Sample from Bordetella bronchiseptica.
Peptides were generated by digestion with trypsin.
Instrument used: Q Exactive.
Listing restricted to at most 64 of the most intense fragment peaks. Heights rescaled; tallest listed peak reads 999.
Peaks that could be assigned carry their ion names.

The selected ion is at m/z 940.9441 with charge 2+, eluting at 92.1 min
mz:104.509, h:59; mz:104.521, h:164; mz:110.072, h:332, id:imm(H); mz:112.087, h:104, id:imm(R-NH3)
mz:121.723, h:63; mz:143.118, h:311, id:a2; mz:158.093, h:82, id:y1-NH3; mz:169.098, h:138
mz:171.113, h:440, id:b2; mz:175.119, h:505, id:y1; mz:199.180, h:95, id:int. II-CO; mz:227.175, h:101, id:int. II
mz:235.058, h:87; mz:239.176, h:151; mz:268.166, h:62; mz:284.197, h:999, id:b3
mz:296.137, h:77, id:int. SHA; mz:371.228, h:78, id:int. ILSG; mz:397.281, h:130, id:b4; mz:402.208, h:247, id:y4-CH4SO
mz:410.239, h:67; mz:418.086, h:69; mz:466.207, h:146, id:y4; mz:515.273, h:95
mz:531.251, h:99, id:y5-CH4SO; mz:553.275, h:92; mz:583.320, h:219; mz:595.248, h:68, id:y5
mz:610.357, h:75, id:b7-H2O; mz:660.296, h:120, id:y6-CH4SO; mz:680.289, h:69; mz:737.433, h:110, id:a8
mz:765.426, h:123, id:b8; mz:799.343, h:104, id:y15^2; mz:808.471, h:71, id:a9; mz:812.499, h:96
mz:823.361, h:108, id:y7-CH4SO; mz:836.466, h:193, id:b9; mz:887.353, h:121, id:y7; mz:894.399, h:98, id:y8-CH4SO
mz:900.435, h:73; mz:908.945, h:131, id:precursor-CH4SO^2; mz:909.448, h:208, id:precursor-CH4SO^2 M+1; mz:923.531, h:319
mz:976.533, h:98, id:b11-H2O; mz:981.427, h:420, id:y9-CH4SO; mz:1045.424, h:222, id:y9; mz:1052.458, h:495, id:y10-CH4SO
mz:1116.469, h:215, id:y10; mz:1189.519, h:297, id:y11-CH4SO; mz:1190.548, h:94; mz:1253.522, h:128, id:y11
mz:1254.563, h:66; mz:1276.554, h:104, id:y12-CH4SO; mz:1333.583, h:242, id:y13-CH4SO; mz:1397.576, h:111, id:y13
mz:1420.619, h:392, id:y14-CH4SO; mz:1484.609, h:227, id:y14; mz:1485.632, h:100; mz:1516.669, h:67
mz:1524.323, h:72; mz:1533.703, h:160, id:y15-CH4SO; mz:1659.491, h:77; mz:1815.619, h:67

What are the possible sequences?
GIILSGSHASAYEEGSM[+15.9949]R [99%]

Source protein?
GMP synthase [glutamine-hydrolyzing] (guaA, Q7WK13), residues 51 to 68.